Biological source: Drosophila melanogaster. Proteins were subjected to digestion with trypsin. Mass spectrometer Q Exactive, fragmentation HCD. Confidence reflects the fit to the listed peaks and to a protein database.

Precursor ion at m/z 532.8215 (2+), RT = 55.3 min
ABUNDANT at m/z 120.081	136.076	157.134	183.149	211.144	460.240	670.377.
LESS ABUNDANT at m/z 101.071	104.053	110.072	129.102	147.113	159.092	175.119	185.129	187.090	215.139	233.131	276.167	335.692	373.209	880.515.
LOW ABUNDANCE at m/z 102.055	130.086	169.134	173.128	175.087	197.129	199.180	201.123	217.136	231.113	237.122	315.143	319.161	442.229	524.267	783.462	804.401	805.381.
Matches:
- AIPLPLPSEK [confident, 99%]
Modified residues: none | Molecular formula: C50H85N11O14 | Calculated mass: 1063.6277 Da | Error: +0.7 ppm | Intensity explained: 40% | Cleavages seen: 5 of 9 | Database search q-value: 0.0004 | Observed mass: 1063.628 Da | Residues the ladder does not order: A1-I2, P5-L6, P7-E9
Assigned peaks: y1 at 147.11; y4 at 460.24; y6 at 670.38; y6^2 at 335.69; y7 at 783.46; y8 at 880.52; b2 at 185.13; y1-H2O at 129.10; y1-NH3 at 130.09; y4-H2O at 442.23; a2 at 157.13; Imm-E at 102.06